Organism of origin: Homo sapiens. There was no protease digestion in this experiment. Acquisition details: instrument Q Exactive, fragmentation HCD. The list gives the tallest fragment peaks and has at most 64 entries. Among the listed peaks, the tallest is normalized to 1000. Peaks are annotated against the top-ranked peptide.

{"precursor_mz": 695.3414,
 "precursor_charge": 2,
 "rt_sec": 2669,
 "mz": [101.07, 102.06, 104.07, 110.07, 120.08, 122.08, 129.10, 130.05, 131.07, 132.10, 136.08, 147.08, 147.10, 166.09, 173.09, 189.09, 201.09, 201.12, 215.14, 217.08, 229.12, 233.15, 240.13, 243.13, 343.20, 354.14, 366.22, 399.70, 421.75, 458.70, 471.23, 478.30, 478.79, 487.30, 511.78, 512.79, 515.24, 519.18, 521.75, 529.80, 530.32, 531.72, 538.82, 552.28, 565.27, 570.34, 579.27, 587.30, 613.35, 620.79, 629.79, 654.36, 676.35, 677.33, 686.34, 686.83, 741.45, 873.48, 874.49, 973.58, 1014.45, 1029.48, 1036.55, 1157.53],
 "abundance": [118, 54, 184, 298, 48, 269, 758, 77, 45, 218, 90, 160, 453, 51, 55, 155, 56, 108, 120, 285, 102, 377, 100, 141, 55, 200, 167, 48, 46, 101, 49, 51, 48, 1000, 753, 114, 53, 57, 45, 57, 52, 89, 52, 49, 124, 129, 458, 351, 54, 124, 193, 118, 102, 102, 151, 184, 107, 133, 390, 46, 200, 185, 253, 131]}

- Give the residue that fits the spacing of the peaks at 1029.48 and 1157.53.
  The difference is 128.05, which corresponds to glutamine (Q), residue mass 128.06.

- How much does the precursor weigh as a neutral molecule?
  First m/z − 1.00728, then × 2: 1388.668 Da.

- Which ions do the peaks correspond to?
  y1 +L 132.10, y2 +T 233.15, y7 873.48, y8 +Y 1036.55, y9(2+) +H 587.30, b2 +SE 217.08, b3 +H 354.14, b7(2+) 458.70, b8 +I 1029.48, b8(2+) 515.24, b9 +Q 1157.53, b9(2+) 579.27, b10(2+) +T 629.79, y2-18 215.14, y3-18 343.20, b10-18(2+) 620.79, a2 189.09, parent-18(2+) 686.34, parent-17(2+) 686.83, immonium Q 101.07, immonium E 102.06, immonium H 110.07, immonium Y 136.08

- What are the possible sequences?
  SEHYQRDIQTL
How sure: almost certain

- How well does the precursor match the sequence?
  By calculation the m/z is 695.3415, which means an error of -0.1 ppm.

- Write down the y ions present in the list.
  y1, y2, y7, y8 and y9.

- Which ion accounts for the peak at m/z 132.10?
  What appears at m/z 132.10 is y1, namely the last residue (L), charge 1+.